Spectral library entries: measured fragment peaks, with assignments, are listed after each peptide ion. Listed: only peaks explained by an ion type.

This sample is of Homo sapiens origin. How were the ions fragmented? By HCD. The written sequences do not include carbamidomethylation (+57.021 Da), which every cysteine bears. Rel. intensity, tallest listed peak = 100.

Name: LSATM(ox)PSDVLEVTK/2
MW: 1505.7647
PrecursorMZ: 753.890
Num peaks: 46
129.102 3 y1-H2O
130.086 2 y1-NH3
147.113 4 y1
173.128 3 a2
183.113 4 b2-H2O
201.124 6 b2
231.080 3 TM(ox)-H2O internal
242.113 3 SAT-H2O internal
248.160 7 y2
249.090 7 TM(ox) internal
254.149 6 b3-H2O
260.124 2 SAT internal
302.118 2 ATM(ox)-H2O internal
320.126 2 ATM(ox) internal
347.228 6 y3
355.197 6 b4-H2O
373.210 5 b4
399.188 4 PSDV internal
407.159 4 SATM(ox) internal
456.243 3 b5-CH4SO
476.272 6 y4
492.249 3 a5
494.270 5 y9^2+
502.233 6 b5-H2O
512.271 3 PSDVL internal
520.245 5 b5
535.789 2 y10-CH4SO^2+
567.788 7 y10^2+
589.353 5 y5
618.314 3 y11^2+
641.312 7 PSDVLE internal
644.827 4 y12-H2O^2+
688.332 2 y13-H2O^2+
688.840 2 y13-NH3^2+
721.889 8 prec-CH4SO^2+
722.387 11 prec-CH4SO^2+ iso1
744.884 4 prec-H2O^2+
803.454 3 y7
890.481 5 y8
969.518 3 y9-H2O
987.534 100 y9
1070.573 5 y10-CH4SO
1134.571 10 y10
1171.617 3 y11-CH4SO
1235.613 5 y11
1306.646 3 y12
Certainty: almost certain, 99%

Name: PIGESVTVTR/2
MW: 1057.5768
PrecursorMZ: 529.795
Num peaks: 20
175.119 6 y1
183.149 56 a2
189.087 4 ES-CO internal
211.144 15 b2
217.082 2 ES internal
268.165 5 b3
369.215 3 a4
375.232 2 y3
397.209 5 b4
416.214 6 y8-NH3^2+
476.283 7 y4
575.349 5 y5
662.382 20 y6
684.353 2 b7
791.426 9 y7
830.432 4 y8-H2O
831.422 2 y8-NH3
848.446 100 y8
944.504 3 y9-NH3
961.530 24 y9
Certainty: almost certain, 99%

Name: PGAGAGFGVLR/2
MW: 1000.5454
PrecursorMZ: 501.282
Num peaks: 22
120.082 2 immonium F
127.087 11 a2
155.082 38 b2
175.120 12 y1
186.088 1 GAG internal
198.125 3 a3
226.119 22 b3
255.146 3 a4
257.128 1 GAGA internal
271.177 1 y2-NH3
283.141 12 b4
288.205 6 y2
326.184 11 a5
354.178 9 b5
444.296 12 y4
492.278 7 prec-H2O^2+
591.363 7 y5
648.385 42 y6
719.421 20 y7
776.443 48 y8
847.480 49 y9
904.503 100 y10
Certainty: almost certain, 99%